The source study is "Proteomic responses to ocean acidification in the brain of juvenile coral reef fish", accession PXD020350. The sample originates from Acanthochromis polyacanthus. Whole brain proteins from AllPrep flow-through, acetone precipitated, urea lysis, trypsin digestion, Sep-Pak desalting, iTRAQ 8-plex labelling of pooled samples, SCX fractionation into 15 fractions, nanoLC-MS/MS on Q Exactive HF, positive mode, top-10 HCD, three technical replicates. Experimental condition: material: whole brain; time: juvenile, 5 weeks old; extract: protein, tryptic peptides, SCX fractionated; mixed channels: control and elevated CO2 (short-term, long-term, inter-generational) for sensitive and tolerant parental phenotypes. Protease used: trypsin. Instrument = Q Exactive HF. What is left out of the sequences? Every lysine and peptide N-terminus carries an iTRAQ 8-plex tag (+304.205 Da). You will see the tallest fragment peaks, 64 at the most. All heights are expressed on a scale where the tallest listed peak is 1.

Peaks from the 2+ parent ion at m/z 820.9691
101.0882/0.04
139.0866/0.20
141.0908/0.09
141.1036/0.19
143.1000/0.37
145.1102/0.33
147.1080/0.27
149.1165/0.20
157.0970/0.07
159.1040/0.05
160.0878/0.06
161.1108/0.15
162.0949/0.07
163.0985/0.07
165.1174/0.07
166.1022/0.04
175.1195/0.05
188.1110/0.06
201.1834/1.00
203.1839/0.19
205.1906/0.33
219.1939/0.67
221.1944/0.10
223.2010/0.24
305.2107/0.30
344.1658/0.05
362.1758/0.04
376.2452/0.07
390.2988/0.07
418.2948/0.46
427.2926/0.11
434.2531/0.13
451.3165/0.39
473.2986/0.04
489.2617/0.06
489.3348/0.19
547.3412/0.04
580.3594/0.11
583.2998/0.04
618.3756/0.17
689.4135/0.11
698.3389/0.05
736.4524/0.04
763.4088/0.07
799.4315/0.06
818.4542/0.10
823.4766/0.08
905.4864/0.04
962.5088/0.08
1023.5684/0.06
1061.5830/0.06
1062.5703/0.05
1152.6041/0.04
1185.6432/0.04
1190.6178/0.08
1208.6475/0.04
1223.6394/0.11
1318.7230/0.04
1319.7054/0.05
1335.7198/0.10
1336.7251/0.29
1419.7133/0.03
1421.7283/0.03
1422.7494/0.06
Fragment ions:
* 451.3165 = y1 +K
* 580.3594 = y2 +E
* 736.4524 = y4 +GV
* 823.4766 = y5 +S
* 1023.5684 = y7 +AE
* 1152.6041 = y8 +E
* 1223.6394 = y9 +A
* 418.2948 = b1 +L
* 489.3348 = b2 +A
* 618.3756 = b3 +E
* 689.4135 = b4 +A
* 818.4542 = b5 +E
* 905.4864 = b6 +S
* 962.5088 = b7 +G
* 1061.5830 = b8 +V
* 1190.6178 = b9 +E
* 390.2988 = a1
* 305.2107 = tag ion
Sequence: LAEAESGVEK [firm]
PTMs: only the fixed ones
Chemical formula: C57[13C]14H121N17[15N]2O24
Monoisotopic mass: 1639.9242 Da
Precursor error: -0.4 ppm
Explained intensity: 28%
Precursor neutral mass: 1639.924 Da
Residues the ladder does not order: none